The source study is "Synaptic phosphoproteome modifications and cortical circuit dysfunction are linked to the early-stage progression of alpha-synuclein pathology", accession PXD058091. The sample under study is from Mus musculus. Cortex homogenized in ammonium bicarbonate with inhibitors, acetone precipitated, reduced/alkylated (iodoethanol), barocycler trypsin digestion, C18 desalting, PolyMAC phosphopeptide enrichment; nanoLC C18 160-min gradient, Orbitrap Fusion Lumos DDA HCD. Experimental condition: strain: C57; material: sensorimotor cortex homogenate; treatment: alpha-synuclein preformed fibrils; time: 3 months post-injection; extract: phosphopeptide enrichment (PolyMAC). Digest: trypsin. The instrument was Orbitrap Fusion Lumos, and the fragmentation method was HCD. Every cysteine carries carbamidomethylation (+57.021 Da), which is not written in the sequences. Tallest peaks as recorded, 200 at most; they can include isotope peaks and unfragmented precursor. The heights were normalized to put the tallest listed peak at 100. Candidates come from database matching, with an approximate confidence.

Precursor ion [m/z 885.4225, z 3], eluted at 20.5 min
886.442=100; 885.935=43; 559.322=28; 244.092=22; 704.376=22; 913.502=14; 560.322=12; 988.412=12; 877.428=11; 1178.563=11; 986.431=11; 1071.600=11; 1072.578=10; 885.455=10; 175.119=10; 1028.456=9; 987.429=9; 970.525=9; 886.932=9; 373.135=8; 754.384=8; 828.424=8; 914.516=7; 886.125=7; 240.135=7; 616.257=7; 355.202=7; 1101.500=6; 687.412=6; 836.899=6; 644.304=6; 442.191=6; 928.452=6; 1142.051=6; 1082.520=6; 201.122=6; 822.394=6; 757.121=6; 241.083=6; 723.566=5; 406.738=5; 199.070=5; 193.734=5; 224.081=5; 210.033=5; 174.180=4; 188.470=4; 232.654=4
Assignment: DQEPEKDGQVAQEETGPEKPSVTR
Confidence: 90%
Other candidates: -
Modifications: none
Calculated mass: 2653.2467 Da
Precursor mass error: -0.4 ppm
Matched intensity: 22%
Bond coverage: 8 of 23
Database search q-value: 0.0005
From protein: Cell death regulator Aven (Aven, Q9D9K3)
Position in protein: 290-313
Observed mass: 2653.246 Da
Order taken from the database: D1-Q2, P4-E14, P17-E18, P20-T23
Fragment assignments:
| m/z | ion |
|---|---|
| 175.119 | y1 |
| 559.322 | y5 |
| 687.412 | y6 |
| 913.502 | y8 |
| 970.525 | y9 |
| 1071.600 | y10 |
| 244.092 | b2 |
| 373.135 | b3 |
| 560.322 | y5 iso1 |